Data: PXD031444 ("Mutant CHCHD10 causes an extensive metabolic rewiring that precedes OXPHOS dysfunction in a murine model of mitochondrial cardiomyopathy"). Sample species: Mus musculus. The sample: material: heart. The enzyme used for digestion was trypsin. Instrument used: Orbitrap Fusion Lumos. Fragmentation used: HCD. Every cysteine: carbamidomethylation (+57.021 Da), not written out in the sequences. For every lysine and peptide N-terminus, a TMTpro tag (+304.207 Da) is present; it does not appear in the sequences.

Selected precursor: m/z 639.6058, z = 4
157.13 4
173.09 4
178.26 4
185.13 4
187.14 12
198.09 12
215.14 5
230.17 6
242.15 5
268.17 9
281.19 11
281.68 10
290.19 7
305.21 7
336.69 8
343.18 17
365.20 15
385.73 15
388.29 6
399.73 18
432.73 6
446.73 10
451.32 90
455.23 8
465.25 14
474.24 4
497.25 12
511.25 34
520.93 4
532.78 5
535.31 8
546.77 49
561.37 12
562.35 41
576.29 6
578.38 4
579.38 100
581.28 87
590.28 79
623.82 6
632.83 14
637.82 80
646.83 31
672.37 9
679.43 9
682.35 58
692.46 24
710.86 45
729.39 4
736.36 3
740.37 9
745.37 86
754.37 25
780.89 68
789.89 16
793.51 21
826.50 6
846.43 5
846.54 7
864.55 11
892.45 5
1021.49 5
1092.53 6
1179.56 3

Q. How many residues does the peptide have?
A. 19 residues long.

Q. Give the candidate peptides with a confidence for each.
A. TEHGYEASIAGSAIATLQK, secure, 99%

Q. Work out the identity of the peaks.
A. {"157.13": "internal-IA-CO", "173.09": "internal-AT", "185.13": "internal-IA", "187.14": "internal-TL-CO", "215.14": "internal-TL", "242.15": "internal-LQ", "281.68": "y2-NH3^2+", "290.19": "y2^2+", "305.21": "cleaved tag", "336.69": "b3^2+", "365.20": "b4^2+", "446.73": "b5^2+", "451.32": "y1", "511.25": "b6^2+", "535.31": "b2", "546.77": "b7^2+", "561.37": "y2-H2O", "562.35": "y2-NH3", "579.38": "y2", "581.28": "b8-H2O^2+", "590.28": "b8^2+", "637.82": "b9-H2O^2+", "646.83": "b9^2+", "672.37": "b3", "682.35": "b10^2+", "692.46": "y3", "710.86": "b11^2+", "729.39": "b4", "745.37": "b12-H2O^2+", "754.37": "b12^2+", "780.89": "b13-H2O^2+", "789.89": "b13^2+", "793.51": "y4", "846.43": "b14^2+", "846.54": "y5-H2O", "864.55": "y5", "892.45": "b5", "1021.49": "b6", "1092.53": "b7", "1179.56": "b8"}

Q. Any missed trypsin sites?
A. Zero missed sites.

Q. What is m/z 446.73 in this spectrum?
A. What appears at m/z 446.73 is b5^2+, namely the first 5 residues (TEHGY), charge 2+.